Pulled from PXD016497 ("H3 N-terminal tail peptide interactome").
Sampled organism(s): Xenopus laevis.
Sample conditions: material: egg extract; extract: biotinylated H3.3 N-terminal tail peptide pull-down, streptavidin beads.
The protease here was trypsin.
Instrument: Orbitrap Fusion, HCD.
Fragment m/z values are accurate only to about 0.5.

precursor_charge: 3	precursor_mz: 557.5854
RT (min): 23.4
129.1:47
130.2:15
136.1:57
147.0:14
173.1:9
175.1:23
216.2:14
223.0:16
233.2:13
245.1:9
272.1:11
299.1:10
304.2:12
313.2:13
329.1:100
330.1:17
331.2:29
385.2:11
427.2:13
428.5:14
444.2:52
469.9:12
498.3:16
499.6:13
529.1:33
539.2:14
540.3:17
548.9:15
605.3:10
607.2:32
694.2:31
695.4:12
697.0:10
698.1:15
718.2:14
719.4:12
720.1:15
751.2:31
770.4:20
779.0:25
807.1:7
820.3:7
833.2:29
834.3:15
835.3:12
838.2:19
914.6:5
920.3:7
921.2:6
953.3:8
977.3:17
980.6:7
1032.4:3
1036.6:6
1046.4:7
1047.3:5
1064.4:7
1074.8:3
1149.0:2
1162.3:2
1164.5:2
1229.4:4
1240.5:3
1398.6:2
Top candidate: IFRDGEDSGSYDGPR (confidence 99%)
Modifications: none
Molecular formula: C70H103N21O27
Theoretical neutral mass: 1669.7332 Da
Error: +0.7 ppm
Cleavages seen: 10 of 14
Source protein: Protein disulfide-isomerase (pdia3.S, Q7ZWU3)
Protein positions: 101-115
Organism: Xenopus laevis
Stretches of unproven order: F2-E6
What each peak is: 329.1 = y3, 136.1 = imm(Y), 444.2 = y4, 607.2 = y5, 694.2 = y6, 751.2 = y7, 833.2 = b7, 779.0 = y14 2+, 175.1 = y1, 770.4 = y14-H2O 2+, 838.2 = y8, 977.3 = b9, 834.3 = b7 isotope, 718.2 = b6, 427.2 = y4-NH3, 304.2 = y5 2+, 695.4 = y6 isotope, 272.1 = y2, 605.3 = b11-H2O 2+, 953.3 = y9, 920.3 = b8, 820.3 = y8-H2O, 1046.4 = b10-H2O, 1064.4 = b10, 1047.3 = b10-H2O isotope